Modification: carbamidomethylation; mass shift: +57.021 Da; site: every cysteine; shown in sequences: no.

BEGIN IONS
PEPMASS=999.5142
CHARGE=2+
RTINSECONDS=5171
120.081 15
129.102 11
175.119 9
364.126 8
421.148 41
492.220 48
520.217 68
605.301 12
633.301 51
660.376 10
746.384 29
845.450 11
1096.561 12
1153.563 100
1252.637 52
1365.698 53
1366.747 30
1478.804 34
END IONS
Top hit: (pyro)-QDHGVLLVGYGSEGFAPIR (90%)
Molecular formula: C91H136N24O27; Calculated monoisotopic mass: 1997.0007 Da; Bonds covered: 8 of 18; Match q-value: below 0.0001
Ion assignments:
| m/z | ion |
|---|---|
| 175.119 | y1+ |
| 1153.563 | y11+ |
| 1252.637 | y12+ |
| 1478.804 | y14+ |
| 364.126 | b3+ |
| 421.148 | b4+ |
| 520.217 | b5+ |
| 633.301 | b6+ |
| 746.384 | b7+ |
| 845.450 | b8+ |
| 605.301 | b12++ |
| 492.220 | a5+ |
| 120.081 | Imm-F |

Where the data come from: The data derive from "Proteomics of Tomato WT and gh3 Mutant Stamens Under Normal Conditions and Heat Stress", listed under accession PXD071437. The sample was taken from Solanum lycopersicum. Experimental condition: strain: Micro-Tom; material: stamens from 10 mm floral buds. For digestion, trypsin was used. Measured on Q Exactive.